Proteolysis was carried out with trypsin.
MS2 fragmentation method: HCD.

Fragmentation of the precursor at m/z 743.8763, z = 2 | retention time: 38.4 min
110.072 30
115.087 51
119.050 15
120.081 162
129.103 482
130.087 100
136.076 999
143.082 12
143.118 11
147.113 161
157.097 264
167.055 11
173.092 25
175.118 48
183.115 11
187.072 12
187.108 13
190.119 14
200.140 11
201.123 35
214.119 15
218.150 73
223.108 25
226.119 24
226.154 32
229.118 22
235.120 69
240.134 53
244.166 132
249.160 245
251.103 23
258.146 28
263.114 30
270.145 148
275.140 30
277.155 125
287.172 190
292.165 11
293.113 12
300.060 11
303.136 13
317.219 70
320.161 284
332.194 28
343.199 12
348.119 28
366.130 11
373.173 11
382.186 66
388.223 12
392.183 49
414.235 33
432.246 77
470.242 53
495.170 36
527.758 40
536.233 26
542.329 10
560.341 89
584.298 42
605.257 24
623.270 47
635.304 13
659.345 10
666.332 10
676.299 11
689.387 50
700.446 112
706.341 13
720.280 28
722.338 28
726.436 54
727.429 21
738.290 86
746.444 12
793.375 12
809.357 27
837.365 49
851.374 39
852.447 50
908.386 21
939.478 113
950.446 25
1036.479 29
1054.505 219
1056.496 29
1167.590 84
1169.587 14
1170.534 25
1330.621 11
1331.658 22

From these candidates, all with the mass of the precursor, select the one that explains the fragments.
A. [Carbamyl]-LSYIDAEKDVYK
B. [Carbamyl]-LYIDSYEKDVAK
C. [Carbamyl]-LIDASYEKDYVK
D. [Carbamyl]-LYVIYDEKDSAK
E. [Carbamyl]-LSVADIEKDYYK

B, peptide [Carbamyl]-LYIDSYEKDVAK. Compare the matched b and y ions: 5 for A, 17 for B, 3 for C, 7 for D and 4 for E.

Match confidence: 99%
Assignments:
| m/z | ion |
|---|---|
| 147.113 | y1 |
| 218.150 | y2 |
| 317.219 | y3 |
| 432.246 | y4 |
| 560.341 | y5 |
| 689.387 | y6 |
| 852.447 | y7 |
| 939.478 | y8 |
| 470.242 | y8^2 |
| 1054.505 | y9 |
| 527.758 | y9^2 |
| 1167.590 | y10 |
| 584.298 | y10^2 |
| 157.097 | b1 |
| 320.161 | b2 |
| 635.304 | b5 |
| 1170.534 | b9 |
| 130.087 | y1-NH3 |
| 200.140 | y2-H2O |
| 201.123 | y2-NH3 |
| 414.235 | y4-H2O |
| 542.329 | y5-H2O |
| 129.103 | a1 |
| 292.165 | a2 |
| 223.108 | int(SY-CO) |
| 229.118 | int(ID) |
| 240.134 | int(EK-H2O) |
| 249.160 | int(YI-CO) |
| 251.103 | int(SY) |
| 258.146 | int(EK) |
| 277.155 | int(YI) |
| 293.113 | int(YE) |
| 343.199 | int(KDV) |
| 348.119 | int(DSY-H2O) |
| 366.130 | int(DSY) |
| 373.173 | int(EKD) |
| 392.183 | int(YID) |
| 495.170 | int(DSYE) |
| 536.233 | int(YEKD) |
| 136.076 | Imm-Y |